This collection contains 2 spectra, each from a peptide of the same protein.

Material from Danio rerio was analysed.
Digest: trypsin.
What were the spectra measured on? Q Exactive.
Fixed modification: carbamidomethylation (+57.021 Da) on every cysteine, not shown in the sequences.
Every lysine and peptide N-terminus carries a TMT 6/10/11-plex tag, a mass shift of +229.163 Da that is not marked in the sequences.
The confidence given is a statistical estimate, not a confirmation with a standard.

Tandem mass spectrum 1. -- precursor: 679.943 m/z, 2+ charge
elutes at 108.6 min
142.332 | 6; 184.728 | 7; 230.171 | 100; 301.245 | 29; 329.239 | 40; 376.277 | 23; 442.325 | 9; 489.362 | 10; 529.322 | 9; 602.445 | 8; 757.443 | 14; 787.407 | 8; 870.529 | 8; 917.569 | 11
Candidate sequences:
1) VIWELIK, confident, 99%
Ion assignments:
| m/z | ion |
|---|---|
| 376.277 | y1 |
| 489.362 | y2 |
| 602.445 | y3 |
| 917.569 | y5 |
| 329.239 | b1 |
| 442.325 | b2 |
| 757.443 | b4 |
| 870.529 | b5 |
| 301.245 | a1 |
| 230.171 | intact tag |

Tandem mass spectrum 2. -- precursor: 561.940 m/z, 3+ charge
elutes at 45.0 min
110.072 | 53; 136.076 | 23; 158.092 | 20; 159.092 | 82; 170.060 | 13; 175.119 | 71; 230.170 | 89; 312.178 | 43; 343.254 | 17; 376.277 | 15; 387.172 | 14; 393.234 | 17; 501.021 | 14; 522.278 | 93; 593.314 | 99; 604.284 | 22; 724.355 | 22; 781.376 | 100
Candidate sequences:
1) YEAMGIWYEHR, confident, 99%
Ion assignments:
| m/z | ion |
|---|---|
| 175.119 | y1 |
| 312.178 | y2 |
| 604.284 | y4 |
| 393.234 | b1 |
| 522.278 | b2 |
| 593.314 | b3 |
| 724.355 | b4 |
| 781.376 | b5 |
| 158.092 | y1-NH3 |
| 387.172 | y5-NH3 2+ |
| 110.072 | Imm-H |
| 136.076 | Imm-Y |
| 159.092 | Imm-W |
| 230.170 | intact tag |

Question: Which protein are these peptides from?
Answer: Isocitrate dehydrogenase [NADP] (idh1, Q802Y2).

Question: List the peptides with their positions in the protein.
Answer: VIWELIK (35-41), YEAMGIWYEHR (253-263).

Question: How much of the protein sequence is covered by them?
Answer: Coverage 4% (18/429 residues).